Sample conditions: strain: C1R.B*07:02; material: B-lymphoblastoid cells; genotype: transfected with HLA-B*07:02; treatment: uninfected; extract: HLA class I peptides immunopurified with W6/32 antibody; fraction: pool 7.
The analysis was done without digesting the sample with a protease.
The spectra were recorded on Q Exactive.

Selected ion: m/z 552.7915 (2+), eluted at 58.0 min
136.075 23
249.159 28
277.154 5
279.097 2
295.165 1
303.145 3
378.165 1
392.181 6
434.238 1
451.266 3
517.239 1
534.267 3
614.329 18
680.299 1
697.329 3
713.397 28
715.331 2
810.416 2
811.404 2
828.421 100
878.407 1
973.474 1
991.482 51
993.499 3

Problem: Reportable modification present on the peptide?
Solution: Modifications to report: none.

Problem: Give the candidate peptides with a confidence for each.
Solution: IYDVYRYL (high, 99%)

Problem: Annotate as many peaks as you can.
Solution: 295.165 y2, 451.266 y3, 614.329 y4, 713.397 y5, 828.421 y6, 991.482 y7, 277.154 b2, 392.181 b3, 810.416 b6, 973.474 b7, 434.238 y3-NH3, 811.404 y6-NH3, 249.159 a2, 279.097 internal-YD, 378.165 internal-YDV, 534.267 internal-DVYR, 136.075 imm Y